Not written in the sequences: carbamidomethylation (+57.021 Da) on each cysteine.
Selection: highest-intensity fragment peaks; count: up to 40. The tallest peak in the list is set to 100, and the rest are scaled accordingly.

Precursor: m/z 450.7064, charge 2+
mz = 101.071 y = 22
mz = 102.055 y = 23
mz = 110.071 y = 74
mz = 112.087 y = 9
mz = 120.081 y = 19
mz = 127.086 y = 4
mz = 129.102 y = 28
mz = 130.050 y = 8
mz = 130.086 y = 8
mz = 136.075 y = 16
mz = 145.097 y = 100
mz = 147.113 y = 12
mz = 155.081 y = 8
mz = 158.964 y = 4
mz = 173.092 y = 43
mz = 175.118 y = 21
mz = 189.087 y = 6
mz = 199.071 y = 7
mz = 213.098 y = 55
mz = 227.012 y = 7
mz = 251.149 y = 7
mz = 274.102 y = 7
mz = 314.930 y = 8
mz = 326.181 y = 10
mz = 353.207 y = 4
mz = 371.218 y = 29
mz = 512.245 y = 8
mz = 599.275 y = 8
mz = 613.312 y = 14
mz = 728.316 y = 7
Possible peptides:
* TAESGELHG: secure, 99%
Modified residues: none
Formula: C36H57N11O16
Calculated mass: 899.3985 Da
Precursor mass error: -0.3 ppm
Share of listed intensity explained: 61%
Source protein: Transthyretin (Ttr, P02767)
Protein positions: 69-77
Interpreted peaks:
- Imm-E, 102.06
- Imm-H, 110.07
- a2, 145.10
- b2-18, 155.08
- b2, 173.09
- y2, 213.10
- int. LH, 251.15
- int. ESG, 274.10
- y3, 326.18
- y5, 512.25
- y6, 599.28
- y7, 728.32

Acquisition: Taxonomy: Rattus norvegicus. Recorded for this sample: method: nanoLC-MS/MS, data-dependent acquisition, label-free. The peptides result from digestion with trypsin.